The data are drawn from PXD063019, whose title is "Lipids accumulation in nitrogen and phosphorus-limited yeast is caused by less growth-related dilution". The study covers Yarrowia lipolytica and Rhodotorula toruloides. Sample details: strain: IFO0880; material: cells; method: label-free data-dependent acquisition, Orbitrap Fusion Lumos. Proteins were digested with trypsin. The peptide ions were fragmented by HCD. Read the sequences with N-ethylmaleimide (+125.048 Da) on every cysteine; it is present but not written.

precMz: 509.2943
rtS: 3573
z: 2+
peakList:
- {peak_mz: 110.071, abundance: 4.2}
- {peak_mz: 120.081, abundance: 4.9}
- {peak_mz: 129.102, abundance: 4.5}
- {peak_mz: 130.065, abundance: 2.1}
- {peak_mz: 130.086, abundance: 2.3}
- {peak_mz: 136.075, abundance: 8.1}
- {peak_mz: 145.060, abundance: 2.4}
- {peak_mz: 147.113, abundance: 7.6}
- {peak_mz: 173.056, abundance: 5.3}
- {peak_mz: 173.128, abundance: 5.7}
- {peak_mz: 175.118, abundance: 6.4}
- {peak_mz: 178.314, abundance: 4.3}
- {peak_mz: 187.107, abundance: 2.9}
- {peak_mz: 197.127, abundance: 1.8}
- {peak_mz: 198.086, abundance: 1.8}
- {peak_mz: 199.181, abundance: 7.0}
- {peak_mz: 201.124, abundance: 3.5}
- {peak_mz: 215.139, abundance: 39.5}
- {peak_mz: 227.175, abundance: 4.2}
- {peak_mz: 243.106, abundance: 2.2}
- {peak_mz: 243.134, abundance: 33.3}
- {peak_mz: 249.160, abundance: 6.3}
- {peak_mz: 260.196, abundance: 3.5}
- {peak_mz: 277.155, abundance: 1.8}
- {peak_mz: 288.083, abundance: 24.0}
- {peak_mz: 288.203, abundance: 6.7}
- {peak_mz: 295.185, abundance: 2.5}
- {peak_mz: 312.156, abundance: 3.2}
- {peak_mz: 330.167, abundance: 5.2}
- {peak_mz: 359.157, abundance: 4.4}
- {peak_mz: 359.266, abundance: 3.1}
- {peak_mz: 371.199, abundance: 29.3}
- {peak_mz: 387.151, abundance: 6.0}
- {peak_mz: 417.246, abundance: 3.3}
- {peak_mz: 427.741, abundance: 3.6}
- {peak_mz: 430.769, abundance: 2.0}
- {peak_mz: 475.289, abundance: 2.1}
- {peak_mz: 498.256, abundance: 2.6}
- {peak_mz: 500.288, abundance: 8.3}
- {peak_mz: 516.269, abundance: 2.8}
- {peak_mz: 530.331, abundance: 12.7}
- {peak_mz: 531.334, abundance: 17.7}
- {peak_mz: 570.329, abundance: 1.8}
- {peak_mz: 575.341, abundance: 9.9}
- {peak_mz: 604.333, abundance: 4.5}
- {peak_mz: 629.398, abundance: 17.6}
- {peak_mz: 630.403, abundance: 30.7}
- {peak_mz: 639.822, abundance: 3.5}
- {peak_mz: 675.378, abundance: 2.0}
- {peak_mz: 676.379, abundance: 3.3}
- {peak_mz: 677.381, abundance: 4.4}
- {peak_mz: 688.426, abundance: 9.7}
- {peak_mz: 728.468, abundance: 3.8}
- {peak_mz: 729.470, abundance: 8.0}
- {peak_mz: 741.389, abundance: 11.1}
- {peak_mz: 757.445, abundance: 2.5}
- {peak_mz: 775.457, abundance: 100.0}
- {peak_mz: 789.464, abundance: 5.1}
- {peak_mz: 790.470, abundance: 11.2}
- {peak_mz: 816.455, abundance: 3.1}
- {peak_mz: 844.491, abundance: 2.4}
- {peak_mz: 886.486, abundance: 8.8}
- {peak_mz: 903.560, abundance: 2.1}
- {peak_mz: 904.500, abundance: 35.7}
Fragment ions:
147.113  y1 +K
260.196  y2 +L
359.266  y3 +V
575.341  y5 +SE
688.426  y6 +L
775.457  y7 +S
904.500  y8 +E
243.134  b2 +IE
330.167  b3 +S
129.102  y1-H2O
130.086  y1-NH3
757.445  y7-H2O
886.486  y8-H2O
312.156  b3-H2O
215.139  a2
500.288  precursor-H2O++
173.128  SL-CO internal
201.124  SL internal
Call: IESLSEVLK
Estimated confidence: high, 99%
Mods: none | Elemental formula: C45H80N10O16 | Precursor mass error: -1.3 ppm | Backbone bonds with an ion: 7 of 8 | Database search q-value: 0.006